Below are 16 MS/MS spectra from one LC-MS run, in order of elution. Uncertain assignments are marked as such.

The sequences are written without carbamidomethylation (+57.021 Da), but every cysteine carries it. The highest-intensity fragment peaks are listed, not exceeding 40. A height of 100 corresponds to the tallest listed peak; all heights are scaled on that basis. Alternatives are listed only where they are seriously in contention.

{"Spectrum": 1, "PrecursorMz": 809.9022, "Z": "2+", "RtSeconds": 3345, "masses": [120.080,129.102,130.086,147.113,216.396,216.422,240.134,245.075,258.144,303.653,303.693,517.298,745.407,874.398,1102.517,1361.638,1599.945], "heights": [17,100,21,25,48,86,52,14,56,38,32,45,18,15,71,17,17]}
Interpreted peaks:
129.102 → y1-H2O
130.086 → y1-NH3
147.113 → y1
240.134 → b2-H2O
245.075 → DE internal
258.144 → b2
517.298 → y4
745.407 → y6
874.398 → b7
1102.517 → b9
Rank 1: KEMQDELLDLQEK
How sure: probable
Not ruled out: nothing close
Theoretical neutral mass: 1617.7920 Da
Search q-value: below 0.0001
Order not fixed by the main ion series: K1-E2, M3-L7, L8-D9, L10-E12

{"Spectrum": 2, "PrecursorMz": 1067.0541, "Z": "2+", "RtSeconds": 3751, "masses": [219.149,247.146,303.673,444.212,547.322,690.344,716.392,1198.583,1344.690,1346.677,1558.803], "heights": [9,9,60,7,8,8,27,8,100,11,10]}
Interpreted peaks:
219.149 → a2
247.146 → b2
690.344 → b7
716.392 → y7
1344.690 → y13
Rank 1: FVASGIDVPTGMKNPTSGNLK
How sure: probable
Not ruled out: nothing close
Theoretical neutral mass: 2132.0936 Da
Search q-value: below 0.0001
Order not fixed by the main ion series: F1-V2, A3-D7, P9-N14, P15-K21

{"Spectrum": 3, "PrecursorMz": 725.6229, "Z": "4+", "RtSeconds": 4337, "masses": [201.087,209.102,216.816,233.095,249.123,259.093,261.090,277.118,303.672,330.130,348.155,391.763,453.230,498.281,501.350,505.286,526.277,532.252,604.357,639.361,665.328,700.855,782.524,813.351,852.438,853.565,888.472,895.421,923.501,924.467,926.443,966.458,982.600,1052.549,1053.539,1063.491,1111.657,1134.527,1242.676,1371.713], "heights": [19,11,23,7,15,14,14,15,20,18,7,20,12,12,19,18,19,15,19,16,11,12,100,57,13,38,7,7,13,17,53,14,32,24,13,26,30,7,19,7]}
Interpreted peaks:
201.087 → AE internal
209.102 → AH internal
233.095 → EM-CO internal
249.123 → FT internal
259.093 → EE internal
261.090 → EM internal
277.118 → EF internal
330.130 → EAE internal
348.155 → AEF internal
391.763 → y7²⁺
501.350 → y4
505.286 → b5
604.357 → b6
782.524 → y7
853.565 → y8
923.501 → b9
924.467 → y16²⁺
982.600 → y9
1052.549 → b10
1111.657 → y10
1134.527 → b21-H2O²⁺
1242.676 → y11
1371.713 → y12
Rank 1: KPAAHVFTAEFEAEEMEEAPAIKVVR
How sure: probable
Not ruled out: nothing close
Theoretical neutral mass: 2898.4586 Da
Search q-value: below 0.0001
Order not fixed by the main ion series: K1-H5, F7-A9, F11-E14, P20-I22, K23-R26
Probable co-eluting peptide: FGLAHISTGDMFR, charge 2, m/z 726.36; its peaks: b5 526.277, b6 639.361, y7 813.351, y8 926.443, y9 1063.491

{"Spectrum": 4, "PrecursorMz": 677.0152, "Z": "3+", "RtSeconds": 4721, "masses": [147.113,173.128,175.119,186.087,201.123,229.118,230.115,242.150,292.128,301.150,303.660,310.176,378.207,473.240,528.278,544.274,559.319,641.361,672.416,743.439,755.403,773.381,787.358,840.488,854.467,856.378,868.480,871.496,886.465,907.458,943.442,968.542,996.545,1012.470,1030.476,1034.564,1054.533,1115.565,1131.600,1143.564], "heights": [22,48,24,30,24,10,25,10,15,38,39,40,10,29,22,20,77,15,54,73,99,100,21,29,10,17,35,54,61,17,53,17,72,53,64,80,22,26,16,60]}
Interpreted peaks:
147.113 → y1
301.150 → TQA internal
310.176 → y2
473.240 → y3
544.274 → y4
773.381 → y6
886.465 → y7
943.442 → b9
1012.470 → b10-H2O
1030.476 → b10
1115.565 → a11
1143.564 → b11
Rank 1: GVLDRDTADSLITQAYYK
How sure: probable
Not ruled out: nothing close
Theoretical neutral mass: 2028.0164 Da
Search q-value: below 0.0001
Order not fixed by the main ion series: G1-D9, T13-Q14
Probable co-eluting peptide: LREEINLQYQALGEVVR, charge 3, m/z 677.37; its peaks: y1 175.119, b4 528.278, y5 559.319, b5 641.361, y7 743.439, b6 755.403, y8 871.496, b8 996.545, y9 1034.564

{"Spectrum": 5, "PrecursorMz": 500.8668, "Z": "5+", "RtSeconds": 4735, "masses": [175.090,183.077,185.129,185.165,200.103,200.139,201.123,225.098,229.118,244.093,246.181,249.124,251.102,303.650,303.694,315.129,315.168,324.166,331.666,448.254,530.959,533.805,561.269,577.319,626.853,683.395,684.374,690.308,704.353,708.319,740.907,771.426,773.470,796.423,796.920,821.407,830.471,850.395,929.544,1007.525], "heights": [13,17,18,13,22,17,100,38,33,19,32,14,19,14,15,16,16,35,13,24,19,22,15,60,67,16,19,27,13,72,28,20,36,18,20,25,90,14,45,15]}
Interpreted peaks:
185.129 → LA internal
200.103 → AQ internal
200.139 → b2
201.123 → DI-CO internal
225.098 → SH internal
229.118 → DI internal
244.093 → QD internal
246.181 → y2
315.129 → AQD internal
315.168 → b3
324.166 → VSH internal
533.805 → y10²⁺
561.269 → b5-H2O
577.319 → y11²⁺
626.853 → y12²⁺
683.395 → y13²⁺
690.308 → b6-H2O
708.319 → b6
740.907 → y14²⁺
796.423 → y15-NH3²⁺
796.920 → y15-NH3²⁺+i
821.407 → b7
830.471 → y8
929.544 → y9
Rank 1: AKDYTELAQDIVSHVGGKDNIVK
How sure: secure
Not ruled out: nothing close
Theoretical neutral mass: 2499.2969 Da
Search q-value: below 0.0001
Order not fixed by the main ion series: A1-K2, Y4-E6, A8-Q9, G16-I21, V22-K23

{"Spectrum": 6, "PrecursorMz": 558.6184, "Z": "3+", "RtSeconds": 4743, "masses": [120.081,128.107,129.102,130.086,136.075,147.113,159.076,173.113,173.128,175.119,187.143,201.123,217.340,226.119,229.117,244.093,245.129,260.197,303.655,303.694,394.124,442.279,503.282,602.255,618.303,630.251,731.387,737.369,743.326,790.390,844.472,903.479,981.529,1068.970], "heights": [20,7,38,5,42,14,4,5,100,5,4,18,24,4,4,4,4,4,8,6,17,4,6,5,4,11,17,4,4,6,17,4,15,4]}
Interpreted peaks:
129.102 → y1-H2O
130.086 → y1-NH3
136.075 → imm Y
147.113 → y1
173.128 → a2
201.123 → b2
229.117 → LD internal
244.093 → DQ internal
260.197 → y2
394.124 → YDD internal
503.282 → y4
618.303 → y5
731.387 → y6
737.369 → y12²⁺
844.472 → y7
981.529 → y8
Rank 1: TVYDDVHLLDDQLK
How sure: secure
Not ruled out: nothing close
Theoretical neutral mass: 1672.8308 Da
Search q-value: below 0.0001
Order not fixed by the main ion series: T1-V2, Y3-V6, D11-Q12

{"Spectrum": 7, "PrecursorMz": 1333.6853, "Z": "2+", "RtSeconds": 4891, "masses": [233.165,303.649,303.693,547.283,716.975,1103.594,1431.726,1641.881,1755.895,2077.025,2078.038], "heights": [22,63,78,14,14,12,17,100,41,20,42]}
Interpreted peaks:
233.165 → a2
547.283 → y4
1431.726 → y12
1641.881 → y14
1755.895 → y15
2077.025 → y18
2078.038 → y18+i
Rank 1: FIETVGTYNPLVTENQVTLKEDR
How sure: uncertain
Not ruled out: nothing close

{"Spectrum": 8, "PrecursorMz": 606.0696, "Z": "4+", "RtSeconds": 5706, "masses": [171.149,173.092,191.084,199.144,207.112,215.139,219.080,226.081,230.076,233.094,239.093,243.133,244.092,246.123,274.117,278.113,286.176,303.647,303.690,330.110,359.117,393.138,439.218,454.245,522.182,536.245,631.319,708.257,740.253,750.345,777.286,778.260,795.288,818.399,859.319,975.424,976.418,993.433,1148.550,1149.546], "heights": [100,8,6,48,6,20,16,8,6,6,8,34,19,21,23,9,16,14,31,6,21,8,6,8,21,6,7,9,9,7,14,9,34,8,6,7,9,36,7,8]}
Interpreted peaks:
173.092 → b2
439.218 → y3
631.319 → y10²⁺
818.399 → y6
1148.550 → y9
1149.546 → y9+i
Rank 1: TAYNIELIELLSDKHLEYEK
How sure: probable
Not ruled out: nothing close
Theoretical neutral mass: 2420.2475 Da
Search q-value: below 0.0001
Order not fixed by the main ion series: T1-A2, Y3-L10, S12-K14, H15-E17, Y18-K20

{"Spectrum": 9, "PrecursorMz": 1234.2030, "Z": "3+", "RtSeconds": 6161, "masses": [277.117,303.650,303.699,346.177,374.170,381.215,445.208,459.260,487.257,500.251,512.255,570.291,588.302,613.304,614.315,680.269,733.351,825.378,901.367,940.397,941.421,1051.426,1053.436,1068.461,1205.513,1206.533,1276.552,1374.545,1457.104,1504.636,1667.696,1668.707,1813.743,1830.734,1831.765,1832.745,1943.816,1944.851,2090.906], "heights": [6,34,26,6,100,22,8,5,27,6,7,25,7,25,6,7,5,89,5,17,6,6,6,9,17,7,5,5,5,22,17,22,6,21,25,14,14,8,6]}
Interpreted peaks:
374.170 → PFE internal
381.215 → y3
512.255 → y4
588.302 → PFELT internal
613.304 → y5
825.378 → y7
940.397 → y8
1051.426 → y9-NH3
1068.461 → y9
1205.513 → y10
1276.552 → y11
1504.636 → y13
1667.696 → y14
1668.707 → y14+i
1813.743 → y15-NH3
1830.734 → y15
1943.816 → y16
2090.906 → y17
Rank 1: AMPFELTYADDNNQFLYYNNAHQDPDTMYAK
How sure: probable
Not ruled out: nothing close
Theoretical neutral mass: 3699.5922 Da
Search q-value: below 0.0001
Order not fixed by the main ion series: A1-Q14, P25-D26, Y29-K31

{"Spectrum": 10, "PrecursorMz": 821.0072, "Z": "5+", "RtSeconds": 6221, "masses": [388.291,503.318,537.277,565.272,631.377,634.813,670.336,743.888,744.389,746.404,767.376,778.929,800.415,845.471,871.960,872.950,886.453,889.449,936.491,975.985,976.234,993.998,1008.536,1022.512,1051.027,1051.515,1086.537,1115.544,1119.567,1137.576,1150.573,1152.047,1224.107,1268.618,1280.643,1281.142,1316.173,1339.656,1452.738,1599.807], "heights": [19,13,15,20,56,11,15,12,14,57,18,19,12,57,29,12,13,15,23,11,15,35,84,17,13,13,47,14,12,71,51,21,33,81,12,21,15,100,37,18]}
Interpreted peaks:
388.291 → y3
503.318 → y4
631.377 → y6
634.813 → y11²⁺
670.336 → y12²⁺
746.404 → y7
800.415 → y14²⁺
845.471 → y8
1008.536 → y9
1119.567 → y10-H2O
1137.576 → y10
1268.618 → y11
1339.656 → y12
1452.738 → y13
1599.807 → y14
Rank 1: AMAELNHPNIVAIRDIGEEDGQQFLAMEYVDGADLKK
How sure: probable
Not ruled out: nothing close
Theoretical neutral mass: 4099.9983 Da
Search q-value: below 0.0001
Order not fixed by the main ion series: A1-Q23, G32-A33, L35-K37

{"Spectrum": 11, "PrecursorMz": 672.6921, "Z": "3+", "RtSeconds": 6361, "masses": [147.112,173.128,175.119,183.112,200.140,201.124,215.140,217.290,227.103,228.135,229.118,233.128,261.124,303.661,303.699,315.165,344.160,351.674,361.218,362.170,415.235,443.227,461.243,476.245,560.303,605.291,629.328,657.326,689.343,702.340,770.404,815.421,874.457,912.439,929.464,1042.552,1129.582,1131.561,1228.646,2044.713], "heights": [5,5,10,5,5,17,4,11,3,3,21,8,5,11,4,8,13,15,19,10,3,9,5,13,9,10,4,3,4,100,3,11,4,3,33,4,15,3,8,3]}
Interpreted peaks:
175.119 → y1
200.140 → IN-CO internal
201.124 → a2
227.103 → PE internal
228.135 → IN internal
229.118 → b2
233.128 → PY-CO internal
261.124 → PY internal
315.165 → SIN internal
344.160 → PYT-H2O internal
351.674 → y6²⁺
361.218 → y3
362.170 → PYT internal
476.245 → y4
560.303 → PYTVV internal
605.291 → y5
689.343 → b6
702.340 → y6
770.404 → b7-H2O
815.421 → y7
912.439 → y8-NH3
929.464 → y8
1042.552 → y9
1129.582 → y10
1228.646 → y11
Rank 1: IDVPYTVVSINLPEDSVR
How sure: secure
Not ruled out: nothing close
Theoretical neutral mass: 2015.0575 Da
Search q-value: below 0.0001
Order not fixed by the main ion series: I1-D2, V3-T6, S16-V17

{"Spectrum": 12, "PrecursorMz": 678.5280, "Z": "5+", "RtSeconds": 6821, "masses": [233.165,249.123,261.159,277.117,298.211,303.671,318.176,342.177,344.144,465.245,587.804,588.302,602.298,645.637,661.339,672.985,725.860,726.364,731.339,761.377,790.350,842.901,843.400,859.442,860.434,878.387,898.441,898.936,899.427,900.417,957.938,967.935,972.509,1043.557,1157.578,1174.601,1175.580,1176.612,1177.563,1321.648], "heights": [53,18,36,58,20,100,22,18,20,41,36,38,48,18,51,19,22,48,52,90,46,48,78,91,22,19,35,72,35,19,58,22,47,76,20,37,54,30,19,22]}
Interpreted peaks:
249.123 → FE-CO internal
261.159 → y2
277.117 → FE internal
298.211 → b3
318.176 → y3
344.144 → LDD internal
465.245 → y4
587.804 → y10²⁺
588.302 → b10²⁺
602.298 → y5
661.339 → y11²⁺
725.860 → y12²⁺
731.339 → y6
761.377 → y13²⁺
842.901 → y14²⁺
843.400 → y14²⁺+i
859.442 → y7
900.417 → y15²⁺
957.938 → y16²⁺
972.509 → y8
1043.557 → y9
1157.578 → b10-H2O
1174.601 → y10
1175.580 → b10
1321.648 → y11
Rank 1: LALFEEKNETWLDDYAEFMAIKEHFGNK
How sure: secure
Not ruled out: nothing close
Theoretical neutral mass: 3387.6122 Da
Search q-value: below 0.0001
Order not fixed by the main ion series: L1-L3, F4-T10, W11-L12, N27-K28

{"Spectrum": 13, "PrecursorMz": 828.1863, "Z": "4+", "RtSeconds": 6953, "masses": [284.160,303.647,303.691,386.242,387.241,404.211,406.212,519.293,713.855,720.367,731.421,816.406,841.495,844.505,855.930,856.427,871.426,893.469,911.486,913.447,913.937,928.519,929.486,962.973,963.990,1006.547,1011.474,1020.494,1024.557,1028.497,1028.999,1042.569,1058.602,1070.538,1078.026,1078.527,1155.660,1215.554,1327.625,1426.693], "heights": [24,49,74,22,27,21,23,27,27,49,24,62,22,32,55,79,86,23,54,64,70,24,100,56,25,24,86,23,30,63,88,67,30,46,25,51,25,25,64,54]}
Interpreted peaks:
284.160 → b3-H2O
406.212 → y3
519.293 → y4
713.855 → y12²⁺
816.406 → b8
855.930 → y15²⁺
856.427 → y15²⁺+i
911.486 → b9-H2O
913.447 → y16²⁺
929.486 → b9
962.973 → y17²⁺
1024.557 → b10-H2O
1028.497 → y18²⁺
1028.999 → y18²⁺+i
1042.569 → b10
1070.538 → y9
1078.026 → y19²⁺
1078.527 → y19²⁺+i
1155.660 → b11
1327.625 → y11
1426.693 → y12
Rank 1: LSTIQSADLILVMVDGNIVEQGNHKDLMQK
How sure: probable
Not ruled out: nothing close
Theoretical neutral mass: 3308.7108 Da
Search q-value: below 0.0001
Order not fixed by the main ion series: L1-D8, G16-I18, E20-Q21, G22-D26, M28-K30

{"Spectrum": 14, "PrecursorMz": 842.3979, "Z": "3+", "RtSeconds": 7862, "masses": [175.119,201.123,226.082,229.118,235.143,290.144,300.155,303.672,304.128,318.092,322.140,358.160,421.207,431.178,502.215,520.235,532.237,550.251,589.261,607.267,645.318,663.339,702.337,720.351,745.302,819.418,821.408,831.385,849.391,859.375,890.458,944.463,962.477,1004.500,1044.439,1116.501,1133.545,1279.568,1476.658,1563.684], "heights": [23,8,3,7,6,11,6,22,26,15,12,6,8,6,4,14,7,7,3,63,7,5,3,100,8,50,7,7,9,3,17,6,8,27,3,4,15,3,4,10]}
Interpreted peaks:
175.119 → y1
201.123 → IS internal
229.118 → VE internal
290.144 → y2
300.155 → LDA internal
304.128 → b3-H2O
318.092 → SDD internal
322.140 → b3
358.160 → ELD internal
421.207 → b4
431.178 → ISDD internal
520.235 → y4
532.237 → b5-H2O
550.251 → b5
589.261 → y5-H2O
607.267 → y5
645.318 → b6-H2O
663.339 → b6
702.337 → y6-H2O
720.351 → y6
819.418 → y7
821.408 → a8
831.385 → b8-H2O
849.391 → b8
890.458 → y8
944.463 → b9-H2O
962.477 → b9
1004.500 → y9
1116.501 → y10-NH3
1133.545 → y10
1279.568 → b12
Rank 1: GTYVELDAISDDLENAVISTEDR
How sure: secure
Not ruled out: nothing close
Theoretical neutral mass: 2524.1817 Da
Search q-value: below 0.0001
Order not fixed by the main ion series: G1-Y3, D7-A8, S10-D12, T20-E21

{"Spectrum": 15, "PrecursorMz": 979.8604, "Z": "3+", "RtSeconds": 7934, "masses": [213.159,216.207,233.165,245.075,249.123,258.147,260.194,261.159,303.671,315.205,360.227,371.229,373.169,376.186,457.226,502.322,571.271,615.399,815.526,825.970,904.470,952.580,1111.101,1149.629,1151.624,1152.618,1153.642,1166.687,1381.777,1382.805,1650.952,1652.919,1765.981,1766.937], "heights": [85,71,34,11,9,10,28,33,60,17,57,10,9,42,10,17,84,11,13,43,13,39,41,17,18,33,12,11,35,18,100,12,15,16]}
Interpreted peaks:
213.159 → b2
233.165 → LF-CO internal
245.075 → DE internal
258.147 → SGL internal
260.194 → y2
261.159 → LF internal
360.227 → b3
371.229 → y3-H2O
373.169 → SGLD internal
376.186 → FLD internal
502.322 → y4
571.271 → PTSGLD internal
615.399 → y5
815.526 → y7
825.970 → y15²⁺
952.580 → y8
1111.101 → y21²⁺
1650.952 → y15
1765.981 → y16
Rank 1: VLFLDEPTSGLDPATSQTIHSLILELK
How sure: probable
Not ruled out: nothing close
Theoretical neutral mass: 2936.5747 Da
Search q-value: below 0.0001
Order not fixed by the main ion series: V1-L2, L4-E6, P7-L11, P13-I19, S21-L22, L24-E25, L26-K27

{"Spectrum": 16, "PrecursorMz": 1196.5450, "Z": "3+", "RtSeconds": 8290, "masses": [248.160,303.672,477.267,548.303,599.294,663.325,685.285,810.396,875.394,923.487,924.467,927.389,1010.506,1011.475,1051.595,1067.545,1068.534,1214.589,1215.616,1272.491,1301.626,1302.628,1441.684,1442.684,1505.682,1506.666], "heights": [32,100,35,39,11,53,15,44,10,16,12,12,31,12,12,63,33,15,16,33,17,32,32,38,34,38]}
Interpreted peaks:
248.160 → y2
477.267 → y4
548.303 → y5
599.294 → y11-NH3²⁺
663.325 → y6
810.396 → y7
923.487 → y8
927.389 → b9
1010.506 → y9
1067.545 → y10
1214.589 → y11
1272.491 → b12
1301.626 → y12
1441.684 → y14-CH4SO
1442.684 → y14-CH4SO+i
1505.682 → y14
Rank 1: AAANESYGYTEDPIVSSDIVGM(+15.99)SFGSLFDATQTK
How sure: probable
Not ruled out: nothing close
Theoretical neutral mass: 3586.6297 Da
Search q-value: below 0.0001
Order not fixed by the main ion series: A1-Y9, T10-D12, P13-V20, G21-M22, T31-Q32, T33-K34

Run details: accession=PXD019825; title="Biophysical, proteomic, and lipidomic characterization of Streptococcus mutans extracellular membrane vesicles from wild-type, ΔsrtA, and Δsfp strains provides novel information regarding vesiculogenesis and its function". The sample was obtained from Streptococcus mutans serotype C. The sample: material: cytoplasmic membrane; medium: Terleckyj defined medium; genotype: wild type. The protein sample was treated with trypsin for digestion. The mass spectrometer was Q Exactive HF.